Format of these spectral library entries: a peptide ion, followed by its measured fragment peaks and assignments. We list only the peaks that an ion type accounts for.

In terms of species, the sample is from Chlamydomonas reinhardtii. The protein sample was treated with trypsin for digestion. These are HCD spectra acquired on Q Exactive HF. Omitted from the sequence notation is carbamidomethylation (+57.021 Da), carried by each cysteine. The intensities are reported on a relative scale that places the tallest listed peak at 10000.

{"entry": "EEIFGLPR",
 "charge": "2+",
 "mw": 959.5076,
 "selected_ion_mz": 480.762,
 "Mz": [102.055, 120.081, 158.092, 175.119, 231.097, 241.082, 255.145, 259.093, 272.172, 295.177, 318.183, 354.166, 385.257, 442.277, 589.345, 702.428],
 "y": [1208, 6846, 699, 4282, 3643, 2371, 3777, 4307, 4124, 581, 641, 767, 881, 10000, 9980, 3315],
 "annotation": ["a1", "immonium F", "y1-NH3", "y1", "a2", "b2-H2O", "y2-NH3", "b2", "y2", "y5++", "internal IFG", "b3-H2O", "y3", "y4", "y5", "y6"]}
Assignment confidence: confident, 99%